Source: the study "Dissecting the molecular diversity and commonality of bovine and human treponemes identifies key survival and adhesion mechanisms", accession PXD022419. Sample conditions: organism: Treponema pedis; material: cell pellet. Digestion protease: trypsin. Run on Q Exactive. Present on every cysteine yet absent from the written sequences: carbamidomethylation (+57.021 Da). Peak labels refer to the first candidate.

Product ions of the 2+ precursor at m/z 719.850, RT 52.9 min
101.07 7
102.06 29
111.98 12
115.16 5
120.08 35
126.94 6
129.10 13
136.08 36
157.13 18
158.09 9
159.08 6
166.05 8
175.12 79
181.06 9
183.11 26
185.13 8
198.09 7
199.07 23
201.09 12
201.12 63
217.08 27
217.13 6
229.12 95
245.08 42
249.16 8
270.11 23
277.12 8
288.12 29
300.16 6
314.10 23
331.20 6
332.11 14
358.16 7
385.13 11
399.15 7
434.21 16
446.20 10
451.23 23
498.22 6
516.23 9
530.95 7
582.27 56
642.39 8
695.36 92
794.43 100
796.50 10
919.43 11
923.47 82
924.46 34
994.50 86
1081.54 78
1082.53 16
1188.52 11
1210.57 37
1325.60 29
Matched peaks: Imm-E at 102.06 | Imm-F at 120.08 | y1-NH3+ at 158.09 | SA internal at 159.08 | y1+ at 175.12 | ES-H2O internal at 199.07 | AE internal at 201.09 | a2+ at 201.12 | ES internal at 217.08 | b2+ at 229.12 | DE internal at 245.08 | ESA-H2O internal at 270.11 | FE internal at 277.12 | ESA internal at 288.12 | AEV internal at 300.16 | DES-H2O internal at 314.10 | DES internal at 332.11 | b3+ at 358.16 | y3-NH3+ at 434.21 | y3+ at 451.23 | b5-H2O+ at 498.22 | b5+ at 516.23 | y4+ at 582.27 | y5+ at 695.36 | y6+ at 794.43 | y7+ at 923.47 | y8+ at 994.50 | y9+ at 1081.54 | y10+ at 1210.57 | y11+ at 1325.60
Ranked matches:
#1 LDESAEVIMFER	0.99
Modified residues: none; Elemental formula: C62H99N15O22S; Theoretical neutral mass: 1437.6810 Da; Share of listed intensity explained: 79%; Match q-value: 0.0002; Neutral mass: 1437.685 Da